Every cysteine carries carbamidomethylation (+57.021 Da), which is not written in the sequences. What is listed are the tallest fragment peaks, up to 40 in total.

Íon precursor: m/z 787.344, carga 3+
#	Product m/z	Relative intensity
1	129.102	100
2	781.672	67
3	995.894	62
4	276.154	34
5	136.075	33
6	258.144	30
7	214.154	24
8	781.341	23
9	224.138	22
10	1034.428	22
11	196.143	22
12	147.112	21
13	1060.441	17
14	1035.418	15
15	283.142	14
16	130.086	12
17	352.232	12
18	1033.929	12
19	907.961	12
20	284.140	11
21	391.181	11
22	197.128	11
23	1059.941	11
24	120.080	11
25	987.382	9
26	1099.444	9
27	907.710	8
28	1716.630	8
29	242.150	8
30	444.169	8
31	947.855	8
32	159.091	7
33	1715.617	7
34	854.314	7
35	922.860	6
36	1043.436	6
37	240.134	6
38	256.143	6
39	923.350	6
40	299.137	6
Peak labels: 147.112 = y1 +K; 276.154 = y2 +E; 391.181 = y3 +D; 995.894 = y14 2+; 1059.941 = y15 2+ +K; 242.150 = b2 +QL; 129.102 = y1-H2O; 130.086 = y1-NH3; 258.144 = y2-H2O; 987.382 = y14-NH3 2+; 224.138 = b2-H2O; 352.232 = b3-H2O; 1033.929 = b15-H2O 2+; 1034.428 = b15-NH3 2+; 214.154 = a2; 781.341 = parent-H2O 3+; 781.672 = parent-NH3 3+; 256.143 = int PW-CO; 284.140 = int PW; 444.169 = int PWC; 120.080 = imm(F); 136.075 = imm(Y); 159.091 = imm(W); 1060.441 = y15 2+ isotope
Top candidate: QLKPWCWYCNRDFDDEK
Conf.: probable, 90%
Alternative assignments: none found
PTMs: only the fixed ones; Backbone bonds with an ion: 5 of 16; Taxon: Homo sapiens; Stretches of unproven order: Q1-L2, P4-D14

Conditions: Derived from Homo sapiens. Sample details: extract: whole proteome; method: triplex SILAC (light/medium/heavy), basic reversed-phase fractionation, Q Exactive; silac mix: light lenalidomide 1 uM, medium lenalidomide 10 uM, heavy DMSO; fraction: 15. The enzyme used for digestion was trypsin. Fragmentation by HCD.